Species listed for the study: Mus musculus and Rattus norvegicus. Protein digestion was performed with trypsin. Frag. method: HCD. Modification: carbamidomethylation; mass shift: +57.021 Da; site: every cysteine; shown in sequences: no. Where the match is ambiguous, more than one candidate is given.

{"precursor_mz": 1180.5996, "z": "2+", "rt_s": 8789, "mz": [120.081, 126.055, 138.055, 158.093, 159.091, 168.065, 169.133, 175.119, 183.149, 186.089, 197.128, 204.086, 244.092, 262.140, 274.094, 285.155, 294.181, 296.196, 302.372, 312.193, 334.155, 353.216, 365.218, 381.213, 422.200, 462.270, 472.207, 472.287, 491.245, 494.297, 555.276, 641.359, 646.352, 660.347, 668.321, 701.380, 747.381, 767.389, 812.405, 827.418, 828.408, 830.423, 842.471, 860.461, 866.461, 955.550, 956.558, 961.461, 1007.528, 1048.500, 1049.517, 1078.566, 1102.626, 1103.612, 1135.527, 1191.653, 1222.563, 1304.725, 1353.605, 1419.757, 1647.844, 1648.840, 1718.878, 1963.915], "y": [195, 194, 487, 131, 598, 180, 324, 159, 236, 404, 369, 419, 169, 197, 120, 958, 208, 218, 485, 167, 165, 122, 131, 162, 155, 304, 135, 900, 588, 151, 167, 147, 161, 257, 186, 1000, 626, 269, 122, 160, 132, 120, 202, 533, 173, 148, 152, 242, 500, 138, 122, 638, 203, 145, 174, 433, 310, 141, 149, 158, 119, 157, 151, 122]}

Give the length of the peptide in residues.
Length: 22 residues.

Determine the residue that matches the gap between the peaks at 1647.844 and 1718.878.
The separation is 71.034, consistent with alanine (A) at residue mass 71.037.

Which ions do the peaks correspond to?
120.081  immonium F
158.093  a2
169.133  int(PV-CO)
175.119  y1
186.089  b2
197.128  int(PV)
285.155  b3
381.213  b4-NH3
472.287  y4
660.347  y6
701.380  y13-H2O 2+
747.381  y7
860.461  y8
1007.528  y9
1078.566  y10
1191.653  y11
1304.725  y12
1419.757  y13
1647.844  y15
1648.840  y15 iso1
1718.878  y16

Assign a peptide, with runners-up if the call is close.
#1 NAVLDEANNDILAFLSGMPVTR - 0.99

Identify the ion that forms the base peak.
m/z 701.380 is assigned as y13-H2O 2+, that is, the last 13 residues (DILAFLSGMPVTR), charge 2+ after loss of water.

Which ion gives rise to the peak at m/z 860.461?
m/z 860.461 corresponds to y8, i.e. the last 8 residues (LSGMPVTR), charge 1+.

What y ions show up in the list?
y1, y4, y6, y7, y8, y9, y10, y11, y12, y13, y15 and y16.